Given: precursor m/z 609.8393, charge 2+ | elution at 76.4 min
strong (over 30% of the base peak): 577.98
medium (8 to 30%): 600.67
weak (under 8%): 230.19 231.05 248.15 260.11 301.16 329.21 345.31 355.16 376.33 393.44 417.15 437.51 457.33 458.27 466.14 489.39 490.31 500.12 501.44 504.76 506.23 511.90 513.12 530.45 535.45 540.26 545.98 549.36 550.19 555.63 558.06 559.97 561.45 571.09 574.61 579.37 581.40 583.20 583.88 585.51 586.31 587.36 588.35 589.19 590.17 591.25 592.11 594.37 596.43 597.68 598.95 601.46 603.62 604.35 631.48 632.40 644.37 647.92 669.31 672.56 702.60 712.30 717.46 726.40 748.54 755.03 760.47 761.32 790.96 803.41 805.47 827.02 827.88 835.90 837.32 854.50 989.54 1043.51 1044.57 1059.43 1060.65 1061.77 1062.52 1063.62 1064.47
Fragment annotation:
b2 458.27
precursor-18^2 600.67
a4 644.37
b4 672.56
b7 1044.57
Peptide: (+229.16)-VELTPM(+15.99)QR
Probability: 90%
Formula: C49[13C]4H92N13[15N]O16S; Precursor mass error: -0.0 ppm; Share of listed intensity explained: 7%; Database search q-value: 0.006; Order taken from the database: V1-E2, L3-T4, P5-Q7

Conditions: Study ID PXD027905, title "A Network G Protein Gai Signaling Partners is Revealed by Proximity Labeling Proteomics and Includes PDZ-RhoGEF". The specimen is from Homo sapiens. The protease here was trypsin. How were the spectra acquired? On Orbitrap Fusion, using CID. Fragments were measured at unit resolution, so match them within 0.5 m/z.